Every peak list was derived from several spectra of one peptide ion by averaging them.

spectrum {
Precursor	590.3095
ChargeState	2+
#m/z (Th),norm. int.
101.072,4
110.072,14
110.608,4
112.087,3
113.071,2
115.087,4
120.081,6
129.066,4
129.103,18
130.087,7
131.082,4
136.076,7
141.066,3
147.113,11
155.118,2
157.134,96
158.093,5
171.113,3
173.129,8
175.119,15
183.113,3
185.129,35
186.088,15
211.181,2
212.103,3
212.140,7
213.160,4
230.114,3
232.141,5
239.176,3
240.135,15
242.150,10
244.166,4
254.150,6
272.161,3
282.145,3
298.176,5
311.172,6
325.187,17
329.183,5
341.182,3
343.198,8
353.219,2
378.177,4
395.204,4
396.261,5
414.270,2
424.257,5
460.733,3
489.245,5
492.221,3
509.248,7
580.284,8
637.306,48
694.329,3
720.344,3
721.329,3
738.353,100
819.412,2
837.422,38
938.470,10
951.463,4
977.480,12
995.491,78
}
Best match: AIGTVTGANYGR (near certain)
Modifications: none
Explained intensity: 79%
Backbone bonds with an ion: 10 of 11
Residues the ladder does not order: A1-I2
What each peak is: 101.072 is internal-GA-CO, 112.087 is imm R-NH3, 129.066 is internal-GA, 136.076 is imm Y, 157.134 is a2, 158.093 is y1-NH3, 171.113 is internal-IG, 175.119 is y1, 185.129 is b2, 186.088 is internal-AN, 212.103 is internal-TGA-H2O, 230.114 is internal-TGA, 232.141 is y2, 242.150 is b3, 254.150 is internal-IGT-H2O, 272.161 is internal-IGT, 325.187 is b4-H2O, 329.183 is internal-VTGA, 343.198 is b4, 378.177 is y3-NH3, 395.204 is y3, 424.257 is b5-H2O, 460.733 is y9-H2O^2, 489.245 is y10-H2O^2, 492.221 is y4-NH3, 509.248 is y4, 580.284 is y5, 637.306 is y6, 720.344 is y7-H2O, 721.329 is y7-NH3, 738.353 is y7, 819.412 is y8-H2O, 837.422 is y8, 938.470 is y9, 977.480 is y10-H2O, 995.491 is y10

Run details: The sample derives from Escherichia coli. The data were collected using HCD fragmentation.